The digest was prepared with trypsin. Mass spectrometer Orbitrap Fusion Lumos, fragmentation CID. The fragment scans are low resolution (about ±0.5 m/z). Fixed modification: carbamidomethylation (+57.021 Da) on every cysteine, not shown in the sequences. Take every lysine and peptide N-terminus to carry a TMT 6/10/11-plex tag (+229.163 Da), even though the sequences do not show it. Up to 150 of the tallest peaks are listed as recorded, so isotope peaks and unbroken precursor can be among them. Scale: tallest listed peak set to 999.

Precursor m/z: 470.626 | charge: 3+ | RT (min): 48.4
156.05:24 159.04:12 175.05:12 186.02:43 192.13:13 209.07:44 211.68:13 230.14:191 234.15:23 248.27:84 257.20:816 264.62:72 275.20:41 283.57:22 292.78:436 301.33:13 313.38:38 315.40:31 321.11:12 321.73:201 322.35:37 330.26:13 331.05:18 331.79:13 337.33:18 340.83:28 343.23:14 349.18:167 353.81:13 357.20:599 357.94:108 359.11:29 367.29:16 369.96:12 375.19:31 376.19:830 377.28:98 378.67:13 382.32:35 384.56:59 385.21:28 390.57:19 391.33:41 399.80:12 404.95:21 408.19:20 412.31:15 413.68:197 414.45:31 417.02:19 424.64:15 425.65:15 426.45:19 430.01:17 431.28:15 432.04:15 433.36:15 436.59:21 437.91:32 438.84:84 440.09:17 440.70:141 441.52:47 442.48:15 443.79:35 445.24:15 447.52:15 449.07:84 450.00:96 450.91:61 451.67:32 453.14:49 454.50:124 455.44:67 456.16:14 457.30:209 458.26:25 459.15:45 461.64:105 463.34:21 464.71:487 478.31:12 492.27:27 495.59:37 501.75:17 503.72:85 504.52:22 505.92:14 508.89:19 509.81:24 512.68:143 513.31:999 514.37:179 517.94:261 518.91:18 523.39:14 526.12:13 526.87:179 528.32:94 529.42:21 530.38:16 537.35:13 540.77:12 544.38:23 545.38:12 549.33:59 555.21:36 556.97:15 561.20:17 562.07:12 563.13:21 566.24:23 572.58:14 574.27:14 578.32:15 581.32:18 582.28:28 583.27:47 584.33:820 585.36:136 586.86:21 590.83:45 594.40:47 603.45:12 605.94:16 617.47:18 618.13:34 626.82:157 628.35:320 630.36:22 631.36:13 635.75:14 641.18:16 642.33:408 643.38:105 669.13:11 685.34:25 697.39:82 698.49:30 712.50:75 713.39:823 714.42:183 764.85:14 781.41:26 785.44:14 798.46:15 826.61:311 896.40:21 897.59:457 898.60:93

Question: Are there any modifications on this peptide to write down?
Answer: No.

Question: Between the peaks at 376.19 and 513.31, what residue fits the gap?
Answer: Measured gap 137.12 versus residue mass 137.06: a match to histidine (H).

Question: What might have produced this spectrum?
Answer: AGVANALAHK
Assignment confidence: high, 99%

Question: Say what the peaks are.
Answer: y2++ or y5+++ 257.20, y3++ 292.78, b5++ 321.73, y4++ 349.18, b6++ 357.20, y1 376.19, y1 iso1 377.28, b7++ 413.68, b3 457.30, b3 iso1 458.26, precursor-H2O+++ 464.71, y2 513.31, y2 iso1 514.37, b9++ 517.94, y8++ 526.87, b4 528.32, b4 iso1 529.42, y3 584.33, y3 iso1 585.36, b5 642.33, b5 iso1 643.38, y4 697.39, y4 iso1 698.49, b6 713.39, b6 iso1 714.42, b7 826.61, b8 897.59, b8 iso1 898.60